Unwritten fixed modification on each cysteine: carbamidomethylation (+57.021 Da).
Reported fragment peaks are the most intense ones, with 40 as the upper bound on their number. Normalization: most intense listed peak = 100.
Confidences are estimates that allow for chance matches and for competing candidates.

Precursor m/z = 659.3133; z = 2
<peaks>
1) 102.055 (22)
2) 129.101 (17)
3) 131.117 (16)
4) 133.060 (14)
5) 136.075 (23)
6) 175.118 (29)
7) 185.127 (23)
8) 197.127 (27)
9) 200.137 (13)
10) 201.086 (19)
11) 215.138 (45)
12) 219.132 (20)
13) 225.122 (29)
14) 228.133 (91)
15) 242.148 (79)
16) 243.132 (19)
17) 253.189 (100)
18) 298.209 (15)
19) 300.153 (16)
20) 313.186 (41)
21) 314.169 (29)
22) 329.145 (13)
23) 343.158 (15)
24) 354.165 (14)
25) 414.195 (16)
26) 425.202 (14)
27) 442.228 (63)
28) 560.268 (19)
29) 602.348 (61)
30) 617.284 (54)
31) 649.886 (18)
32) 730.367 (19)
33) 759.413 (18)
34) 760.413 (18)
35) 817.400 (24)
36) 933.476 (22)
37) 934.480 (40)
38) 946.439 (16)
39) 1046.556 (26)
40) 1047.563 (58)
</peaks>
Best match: ELEESLGGPSGDK (99%)
Modifications: none
Error: +1.9 ppm
Bond coverage: 6 of 12
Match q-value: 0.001
Precursor neutral mass: 1316.612 Da
Order not shown by the fragments: E1-L2, G8-K13
Fragment ions:
<peaks>
1) 102.055 (22) = a1
2) 129.101 (17) = y1-H2O
3) 131.117 (16) = none
4) 133.060 (14) = none
5) 136.075 (23) = none
6) 175.118 (29) = none
7) 185.127 (23) = none
8) 197.127 (27) = none
9) 200.137 (13) = none
10) 201.086 (19) = none
11) 215.138 (45) = a2
12) 219.132 (20) = none
13) 225.122 (29) = b2-H2O
14) 228.133 (91) = LGG internal
15) 242.148 (79) = none
16) 243.132 (19) = b2
17) 253.189 (100) = none
18) 298.209 (15) = none
19) 300.153 (16) = none
20) 313.186 (41) = none
21) 314.169 (29) = none
22) 329.145 (13) = none
23) 343.158 (15) = none
24) 354.165 (14) = b3-H2O
25) 414.195 (16) = none
26) 425.202 (14) = none
27) 442.228 (63) = none
28) 560.268 (19) = y6
29) 602.348 (61) = none
30) 617.284 (54) = y7
31) 649.886 (18) = none
32) 730.367 (19) = y8
33) 759.413 (18) = none
34) 760.413 (18) = none
35) 817.400 (24) = y9
36) 933.476 (22) = none
37) 934.480 (40) = none
38) 946.439 (16) = y10
39) 1046.556 (26) = none
40) 1047.563 (58) = none
</peaks>

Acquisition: The digest was prepared with trypsin. The mass spectrometer was Q Exactive HF-X.